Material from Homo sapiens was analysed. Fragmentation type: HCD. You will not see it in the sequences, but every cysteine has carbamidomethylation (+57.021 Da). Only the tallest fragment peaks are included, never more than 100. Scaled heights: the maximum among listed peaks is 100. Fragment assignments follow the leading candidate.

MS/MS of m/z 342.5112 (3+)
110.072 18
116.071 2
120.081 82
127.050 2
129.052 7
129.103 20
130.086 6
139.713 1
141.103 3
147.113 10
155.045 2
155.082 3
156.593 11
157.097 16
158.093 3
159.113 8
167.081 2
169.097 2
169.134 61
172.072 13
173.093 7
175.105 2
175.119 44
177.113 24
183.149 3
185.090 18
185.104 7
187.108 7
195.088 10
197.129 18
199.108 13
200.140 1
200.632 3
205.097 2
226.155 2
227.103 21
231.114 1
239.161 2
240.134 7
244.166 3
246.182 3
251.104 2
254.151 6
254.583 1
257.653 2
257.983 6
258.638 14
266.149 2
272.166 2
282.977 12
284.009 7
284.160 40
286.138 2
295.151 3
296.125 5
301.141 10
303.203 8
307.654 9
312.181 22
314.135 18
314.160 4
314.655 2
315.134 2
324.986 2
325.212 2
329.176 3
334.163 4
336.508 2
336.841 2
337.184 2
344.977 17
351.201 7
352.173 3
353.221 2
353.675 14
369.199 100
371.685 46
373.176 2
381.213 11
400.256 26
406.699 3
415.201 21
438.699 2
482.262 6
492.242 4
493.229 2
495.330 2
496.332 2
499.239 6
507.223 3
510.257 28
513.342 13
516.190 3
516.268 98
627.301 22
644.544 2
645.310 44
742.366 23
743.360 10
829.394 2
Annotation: imm H 110.072 | imm F 120.081 | y2(2+) 156.593 | internal SP-CO 157.097 | y1-NH3 158.093 | internal VS-CO 159.113 | internal SP-H2O 167.081 | internal VS-H2O 169.097 | a2 169.134 | y1 175.119 | internal SP 185.090 | y3(2+) 185.104 | internal VS 187.108 | internal GH 195.088 | b2 197.129 | internal PE-CO 199.108 | internal FG 205.097 | internal PE 227.103 | y4(2+) 258.638 | b3-H2O 266.149 | b3 284.160 | y2-NH3 295.151 | internal SPE-H2O 296.125 | y2 312.181 | internal SPE 314.135 | p-H2O(3+) 336.508 | p-H2O(3+) isotope 336.841 | y3-NH3 352.173 | a4 353.221 | y3 369.199 | y6(2+) 371.685 | b4 381.213 | y7(2+) 415.201 | a5 482.262 | b5-H2O 492.242 | y4-NH3 499.239 | b5 510.257 | y4 516.268 | y5-H2O 627.301 | y5 645.310 | y6 742.366 | y7 829.394
Peptide call: PVSPEFGHR (prob. 99%)
PTMs: none
Elemental formula: C46H68N14O13
Precursor mass error: +2.7 ppm
Matched intensity: 73%
Bonds covered: 7 of 8
From protein: tRNA (34-2'-O)-methyltransferase regulator WDR6 (WDR6, Q9NNW5)
Residues: 1098-1106